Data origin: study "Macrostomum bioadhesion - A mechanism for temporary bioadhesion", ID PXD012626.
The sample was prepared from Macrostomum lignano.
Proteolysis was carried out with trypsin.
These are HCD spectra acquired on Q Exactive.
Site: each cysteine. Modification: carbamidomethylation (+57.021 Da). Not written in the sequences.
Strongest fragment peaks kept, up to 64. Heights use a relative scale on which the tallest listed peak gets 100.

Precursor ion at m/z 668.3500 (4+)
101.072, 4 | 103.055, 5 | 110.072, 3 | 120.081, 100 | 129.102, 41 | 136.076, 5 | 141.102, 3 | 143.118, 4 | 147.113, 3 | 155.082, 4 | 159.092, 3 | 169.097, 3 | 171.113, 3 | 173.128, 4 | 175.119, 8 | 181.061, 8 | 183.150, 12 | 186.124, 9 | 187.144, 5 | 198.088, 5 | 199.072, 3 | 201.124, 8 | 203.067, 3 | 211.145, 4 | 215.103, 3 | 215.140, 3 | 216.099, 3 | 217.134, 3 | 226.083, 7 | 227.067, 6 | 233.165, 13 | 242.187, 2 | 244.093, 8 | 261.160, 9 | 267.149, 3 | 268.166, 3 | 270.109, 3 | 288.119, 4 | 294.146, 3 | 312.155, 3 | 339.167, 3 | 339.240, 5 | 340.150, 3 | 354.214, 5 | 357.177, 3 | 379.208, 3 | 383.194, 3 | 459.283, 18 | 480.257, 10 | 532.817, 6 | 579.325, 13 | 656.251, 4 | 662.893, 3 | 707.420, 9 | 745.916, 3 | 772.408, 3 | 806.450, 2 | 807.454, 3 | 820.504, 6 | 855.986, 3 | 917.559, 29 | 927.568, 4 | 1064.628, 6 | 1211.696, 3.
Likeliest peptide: QDLSDDTGKVDATLFFPLKVTGFR
Match probability: 99%
Alternatives: none
Modifications: none
Chemical formula: C121H188N30O38
Precursor neutral mass: 2669.371 Da
Residues whose order the peaks leave open: Q1-D2, S4-K9, D11-T13, G22-F23
Annotation: a1 = 101.07; immonium F = 120.08; LS-CO internal = 173.13; y1 = 175.12; PL-CO internal = 183.15; GK internal = 186.12; TL-CO internal = 187.14; LS internal = 201.12; SD internal = 203.07; PL internal = 211.15; VD internal = 215.10; TL internal = 215.14; a2 = 216.10; b2-H2O = 226.08; b2-NH3 = 227.07; LF-CO internal = 233.17; LK internal = 242.19; b2 = 244.09; LF internal = 261.16; DAT-H2O internal = 270.11; DAT internal = 288.12; b3-H2O = 339.17; PLK internal = 339.24; b3-NH3 = 340.15; y6^2 = 354.21; b3 = 357.18; y3 = 379.21; y8^2 = 459.28; y4 = 480.26; y9^2 = 532.82; y5 = 579.33; b6-H2O = 656.25; y11^2 = 662.89; y6 = 707.42; y14^2 = 806.45; y7 = 820.50; y15^2 = 855.99; y8 = 917.56; y9 = 1064.63; y10 = 1211.70